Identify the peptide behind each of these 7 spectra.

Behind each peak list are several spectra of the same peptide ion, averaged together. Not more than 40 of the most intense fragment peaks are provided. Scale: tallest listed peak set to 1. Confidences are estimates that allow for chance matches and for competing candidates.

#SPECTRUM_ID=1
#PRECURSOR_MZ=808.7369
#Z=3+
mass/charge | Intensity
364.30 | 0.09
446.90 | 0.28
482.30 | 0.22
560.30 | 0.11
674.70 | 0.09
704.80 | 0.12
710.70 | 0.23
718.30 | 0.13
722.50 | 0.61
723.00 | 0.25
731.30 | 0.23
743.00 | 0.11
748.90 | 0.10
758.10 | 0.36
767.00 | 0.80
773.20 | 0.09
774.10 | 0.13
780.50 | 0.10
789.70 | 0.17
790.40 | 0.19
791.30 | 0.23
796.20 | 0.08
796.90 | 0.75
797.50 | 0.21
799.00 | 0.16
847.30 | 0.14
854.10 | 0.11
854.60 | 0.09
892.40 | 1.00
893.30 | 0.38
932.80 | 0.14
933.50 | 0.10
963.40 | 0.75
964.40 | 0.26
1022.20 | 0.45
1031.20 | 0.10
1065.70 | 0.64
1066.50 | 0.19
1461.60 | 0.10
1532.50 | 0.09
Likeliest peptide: YLSPVSAEGTQGGTIAPM[+15.9949]TGTIEK, strong, 90%
PTMs: oxidation on M18 | Matched intensity: 73% | Backbone bonds with an ion: 8 of 23 | Protein's organism: Rattus norvegicus
Explained peaks:
364.30  b3
446.90  y8++
482.30  y9++
560.30  b5
674.70  b14++
710.70  y14++
718.30  b7
722.50  b15-H2O++
731.30  b15++
758.10  b16-H2O++
767.00  b16++
780.50  y16-H2O++
789.70  y16++
847.30  b8
854.10  y17++
892.40  y8
893.30  y8 13C
932.80  y19++
963.40  y9
964.40  y9 13C
1022.20  y21-H2O++
1031.20  y21++
1065.70  y22-H2O++ or b22-H2O++
1461.60  b15
1532.50  b16

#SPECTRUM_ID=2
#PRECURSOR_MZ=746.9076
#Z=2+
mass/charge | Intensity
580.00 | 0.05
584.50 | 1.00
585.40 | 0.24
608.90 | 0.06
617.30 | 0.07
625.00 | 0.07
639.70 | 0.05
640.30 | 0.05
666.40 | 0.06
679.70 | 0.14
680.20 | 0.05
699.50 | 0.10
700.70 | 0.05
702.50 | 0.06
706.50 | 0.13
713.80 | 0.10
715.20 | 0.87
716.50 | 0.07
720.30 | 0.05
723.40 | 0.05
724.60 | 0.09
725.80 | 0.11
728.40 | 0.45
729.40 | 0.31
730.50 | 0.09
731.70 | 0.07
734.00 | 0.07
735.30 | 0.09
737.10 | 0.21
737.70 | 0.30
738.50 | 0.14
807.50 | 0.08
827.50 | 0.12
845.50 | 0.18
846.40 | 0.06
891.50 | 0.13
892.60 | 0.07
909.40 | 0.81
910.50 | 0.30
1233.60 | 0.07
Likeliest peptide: YLEM[+15.9949]LKDPNIIK, strong, 90%
PTMs: oxidation on M4 | Matched intensity: 44% | Backbone bonds with an ion: 4 of 11 | Protein's organism: Rattus norvegicus
Explained peaks:
584.50  y5
585.40  y5 13C
666.40  b5
699.50  y6
737.70  prec-H2O++
827.50  y7
891.50  b7-H2O
909.40  b7
910.50  b7 13C
1233.60  b10

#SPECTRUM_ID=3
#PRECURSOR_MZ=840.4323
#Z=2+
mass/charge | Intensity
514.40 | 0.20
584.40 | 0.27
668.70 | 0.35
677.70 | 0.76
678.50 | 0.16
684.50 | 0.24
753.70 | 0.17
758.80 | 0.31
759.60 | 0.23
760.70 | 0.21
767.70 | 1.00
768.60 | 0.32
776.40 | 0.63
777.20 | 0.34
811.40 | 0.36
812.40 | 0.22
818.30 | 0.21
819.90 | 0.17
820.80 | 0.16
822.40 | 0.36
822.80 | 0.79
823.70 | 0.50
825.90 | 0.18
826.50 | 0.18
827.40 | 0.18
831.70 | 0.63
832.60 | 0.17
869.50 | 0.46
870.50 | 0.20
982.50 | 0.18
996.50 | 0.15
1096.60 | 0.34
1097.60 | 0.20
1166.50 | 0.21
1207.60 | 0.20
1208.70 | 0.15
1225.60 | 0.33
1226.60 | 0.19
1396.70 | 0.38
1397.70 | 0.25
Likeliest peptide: YYKENLGQGIMVHK, very strong, 99%
PTMs: none | Matched intensity: 46% | Backbone bonds with an ion: 8 of 13 | Protein's organism: Rattus norvegicus
Explained peaks:
514.40  y4
584.40  b4
677.70  y12++
684.50  y6
811.40  b6
831.70  prec-H2O++
869.50  y8
870.50  y8 13C
982.50  y9
996.50  b8
1096.60  y10
1097.60  y10 13C
1166.50  b10
1207.60  y11-H2O
1208.70  y11-H2O 13C
1225.60  y11
1226.60  y11 13C
1396.70  b12
1397.70  b12 13C

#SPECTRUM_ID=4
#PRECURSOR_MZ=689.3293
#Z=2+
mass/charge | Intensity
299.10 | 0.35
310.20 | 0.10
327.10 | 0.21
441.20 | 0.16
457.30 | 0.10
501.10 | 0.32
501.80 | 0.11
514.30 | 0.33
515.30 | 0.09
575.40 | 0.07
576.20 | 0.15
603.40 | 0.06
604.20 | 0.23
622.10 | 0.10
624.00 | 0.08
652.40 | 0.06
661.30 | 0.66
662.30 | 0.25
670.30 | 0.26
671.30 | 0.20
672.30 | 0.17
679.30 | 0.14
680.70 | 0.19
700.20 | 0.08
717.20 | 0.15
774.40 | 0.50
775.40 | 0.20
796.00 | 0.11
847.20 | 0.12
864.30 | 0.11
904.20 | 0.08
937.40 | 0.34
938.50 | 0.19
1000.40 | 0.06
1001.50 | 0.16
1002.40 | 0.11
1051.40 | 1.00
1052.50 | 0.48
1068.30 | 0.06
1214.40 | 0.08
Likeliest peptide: YYNYIFGFYK, very strong, 99%
PTMs: none | Matched intensity: 72% | Backbone bonds with an ion: 7 of 9 | Protein's organism: Rattus norvegicus
Explained peaks:
299.10  a2
310.20  y2
327.10  b2
441.20  b3
457.30  y3
514.30  y4
515.30  y4 13C
576.20  a4
604.20  b4
661.30  y5
662.30  y5 13C
700.20  b5-NH3
717.20  b5
774.40  y6
775.40  y6 13C
847.20  b6-NH3
864.30  b6
937.40  y7
938.50  y7 13C
1051.40  y8
1052.50  y8 13C
1068.30  b8
1214.40  y9 or b9-NH3

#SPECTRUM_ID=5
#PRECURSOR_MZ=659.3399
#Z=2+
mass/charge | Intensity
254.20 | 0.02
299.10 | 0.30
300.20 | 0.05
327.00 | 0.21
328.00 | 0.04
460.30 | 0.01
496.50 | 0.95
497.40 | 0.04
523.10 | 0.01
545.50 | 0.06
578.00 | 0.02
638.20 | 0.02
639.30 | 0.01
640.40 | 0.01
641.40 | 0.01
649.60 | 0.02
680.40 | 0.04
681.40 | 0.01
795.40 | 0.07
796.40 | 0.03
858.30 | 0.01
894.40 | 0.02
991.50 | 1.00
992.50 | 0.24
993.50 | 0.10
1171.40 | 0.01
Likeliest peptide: YYPVDGYSLLK, very strong, 99%
PTMs: none | Matched intensity: 88% | Backbone bonds with an ion: 6 of 10
Explained peaks:
299.10  a2
327.00  b2
460.30  y4
496.50  y9++
638.20  b5
680.40  y6
681.40  y6 13C
795.40  y7
796.40  y7 13C
858.30  b7
894.40  y8
991.50  y9
992.50  y9 13C
1171.40  b10

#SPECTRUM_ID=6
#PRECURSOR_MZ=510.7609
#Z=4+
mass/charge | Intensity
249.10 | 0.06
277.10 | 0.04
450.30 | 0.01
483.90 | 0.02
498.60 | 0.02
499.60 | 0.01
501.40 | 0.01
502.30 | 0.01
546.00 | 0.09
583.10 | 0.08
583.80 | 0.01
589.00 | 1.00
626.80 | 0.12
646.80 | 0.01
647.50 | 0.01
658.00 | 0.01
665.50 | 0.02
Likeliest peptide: YLESVRPLMKEEDFQR, strong, 90%
PTMs: none | Matched intensity: 85% | Backbone bonds with an ion: 3 of 15 | Protein's organism: Rattus norvegicus
Explained peaks:
249.10  a2
277.10  b2
483.90  y11+++
583.10  y14-NH3+++ or y14-H2O+++
589.00  y14+++
626.80  y15+++

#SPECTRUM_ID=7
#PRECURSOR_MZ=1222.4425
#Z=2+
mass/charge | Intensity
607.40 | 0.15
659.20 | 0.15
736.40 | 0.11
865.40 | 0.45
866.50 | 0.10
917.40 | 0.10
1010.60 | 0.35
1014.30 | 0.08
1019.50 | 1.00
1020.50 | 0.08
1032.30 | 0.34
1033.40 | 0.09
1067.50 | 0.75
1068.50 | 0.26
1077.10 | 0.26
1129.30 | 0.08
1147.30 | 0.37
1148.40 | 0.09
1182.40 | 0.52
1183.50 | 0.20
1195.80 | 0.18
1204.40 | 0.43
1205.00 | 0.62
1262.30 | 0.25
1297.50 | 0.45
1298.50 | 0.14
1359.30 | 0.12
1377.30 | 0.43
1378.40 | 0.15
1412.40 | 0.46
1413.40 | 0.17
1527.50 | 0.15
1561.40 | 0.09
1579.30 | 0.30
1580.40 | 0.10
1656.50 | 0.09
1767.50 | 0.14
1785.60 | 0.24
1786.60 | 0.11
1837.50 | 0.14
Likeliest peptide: YQDHDEEDDDDSDEESHAHR, very strong, 99%
PTMs: none | Matched intensity: 84% | Backbone bonds with an ion: 12 of 19
Explained peaks:
607.40  y5
659.20  b5
736.40  y6
865.40  y7
866.50  y7 13C
917.40  b7
1014.30  b8-H2O
1019.50  y17++
1032.30  b8
1033.40  b8 13C
1067.50  y9
1068.50  y9 13C
1077.10  y18++
1129.30  b9-H2O
1147.30  b9
1148.40  b9 13C
1182.40  y10
1183.50  y10 13C
1262.30  b10
1297.50  y11
1298.50  y11 13C
1359.30  b11-H2O
1377.30  b11
1378.40  b11 13C
1412.40  y12
1413.40  y12 13C
1527.50  y13
1561.40  b13-H2O
1579.30  b13
1580.40  b13 13C
1656.50  y14
1767.50  y15-H2O
1785.60  y15
1786.60  y15 13C
1837.50  b15

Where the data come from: The analysed material came from Rattus norvegicus. Fragmentation = CID. Fragments were measured at unit resolution, so match them within 0.5 m/z.